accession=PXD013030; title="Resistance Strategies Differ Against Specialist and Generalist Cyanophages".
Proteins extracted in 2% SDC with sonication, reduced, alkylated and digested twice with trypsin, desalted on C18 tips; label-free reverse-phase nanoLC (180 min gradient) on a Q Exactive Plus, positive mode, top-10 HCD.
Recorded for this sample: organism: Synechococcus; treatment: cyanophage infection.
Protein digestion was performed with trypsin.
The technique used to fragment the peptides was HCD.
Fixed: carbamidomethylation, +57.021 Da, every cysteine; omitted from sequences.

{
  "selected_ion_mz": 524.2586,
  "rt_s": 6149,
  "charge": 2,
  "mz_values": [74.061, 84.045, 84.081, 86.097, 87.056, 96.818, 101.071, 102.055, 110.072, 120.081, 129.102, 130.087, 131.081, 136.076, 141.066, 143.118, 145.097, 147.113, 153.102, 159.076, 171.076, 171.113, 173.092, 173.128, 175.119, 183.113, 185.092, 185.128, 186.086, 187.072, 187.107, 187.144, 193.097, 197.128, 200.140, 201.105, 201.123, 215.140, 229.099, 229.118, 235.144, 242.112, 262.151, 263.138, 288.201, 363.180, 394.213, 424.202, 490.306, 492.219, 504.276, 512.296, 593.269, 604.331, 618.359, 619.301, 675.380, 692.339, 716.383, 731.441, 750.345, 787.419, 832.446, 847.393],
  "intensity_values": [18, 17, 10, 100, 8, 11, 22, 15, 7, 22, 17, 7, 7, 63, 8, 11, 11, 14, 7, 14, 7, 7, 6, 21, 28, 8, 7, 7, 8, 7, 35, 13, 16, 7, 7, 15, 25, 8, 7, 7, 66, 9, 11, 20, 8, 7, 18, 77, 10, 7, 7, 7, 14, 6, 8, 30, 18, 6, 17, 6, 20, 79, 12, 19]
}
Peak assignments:
| m/z | ion |
|---|---|
| 175.119 | y1+ |
| 262.151 | y2+ |
| 504.276 | y4+ |
| 619.301 | y5+ |
| 750.345 | y6+ |
| 847.393 | y7+ |
| 424.202 | y7++ |
| 201.123 | b2+ |
| 183.113 | b2-H2O+ |
| 173.128 | a2+ |
| 84.045 | E-H2O immonium |
| 86.097 | L/I immonium |
| 102.055 | E immonium |
What it could be:
#1 LSPMDIESR, high
Formula: C43H74N12O16S; Bonds covered: 6 of 8; Precursor neutral mass: 1046.503 Da